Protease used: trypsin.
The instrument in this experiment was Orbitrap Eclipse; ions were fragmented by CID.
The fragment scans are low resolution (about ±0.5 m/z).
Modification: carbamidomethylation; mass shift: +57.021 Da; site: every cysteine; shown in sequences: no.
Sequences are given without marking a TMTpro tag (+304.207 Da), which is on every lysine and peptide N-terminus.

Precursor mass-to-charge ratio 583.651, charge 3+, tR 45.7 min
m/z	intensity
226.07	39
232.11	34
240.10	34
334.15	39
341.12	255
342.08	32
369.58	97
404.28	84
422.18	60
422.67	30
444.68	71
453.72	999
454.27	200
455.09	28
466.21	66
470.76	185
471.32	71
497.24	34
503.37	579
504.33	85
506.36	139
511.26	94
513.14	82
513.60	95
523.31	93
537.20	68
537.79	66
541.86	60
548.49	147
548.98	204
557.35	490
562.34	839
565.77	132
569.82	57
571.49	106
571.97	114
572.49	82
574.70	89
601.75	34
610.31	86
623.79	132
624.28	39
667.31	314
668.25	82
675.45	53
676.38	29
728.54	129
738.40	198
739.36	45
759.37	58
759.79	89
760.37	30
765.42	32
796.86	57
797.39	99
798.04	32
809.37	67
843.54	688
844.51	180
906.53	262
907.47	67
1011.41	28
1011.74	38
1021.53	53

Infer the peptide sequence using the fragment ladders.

The neutral mass is 1747.931 Da for the 3+ precursor at m/z 583.651.

The y-ion series, read from the C-terminus, with a start of 19.018 (water plus a proton):
y2 232.11: +213.09 = possibly G + R, or N + V
y4 466.21: +234.10 = possibly A + Y, or F + S, or H + P, or M(+15.99) + S
y5 523.31: +57.10 = G
y6 610.31: +87.00 = S
y7 667.31: +57.00 = G
y8 738.40: +71.09 = A
y9 809.37: +70.97 = A
y10 906.53: +97.16 = P
y11 1021.53: +115.00 = D
MH+ minus the last y ion: 727.41 = a gap, not read here

b series, N-terminal end first, starting from the mass of a proton (1.007):
b1 404.28: +403.27 = V with the terminal +304.21
b2 503.37: +99.09 = V
b4 728.54: +225.17 = possibly P + Q
b5 843.54: +115.00 = D
b7 1011.74: +168.20 = possibly A + P

Result: VV<225.17>DPAAGSG<234.10><213.09>, incomplete where a mass is shown.

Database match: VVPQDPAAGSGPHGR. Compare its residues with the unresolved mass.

PQ weighs 225.111, for the gap of 225.17.
PH weighs 234.112, for the gap of 234.10.
GR weighs 213.123, for the gap of 213.09.
Peptide mass: 1747.929 Da (calculated).

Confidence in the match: secure, 99%
What each peak is:
232.11 y2
334.15 y7^2+
369.58 y8^2+
404.28 b1
453.72 y10^2+
466.21 y4
470.76 b6^2+
503.37 b2
504.33 b2 M+1
506.36 b7^2+ or y5-17
511.26 y11^2+
523.31 y5
541.86 b8^2+
610.31 y6
623.79 y13^2+
667.31 y7
668.25 y7 M+1
728.54 b4
738.40 y8
739.36 y8 M+1
759.79 b13^2+
809.37 y9
843.54 b5
844.51 b5 M+1
906.53 y10
907.47 y10 M+1
1011.74 b7
1021.53 y11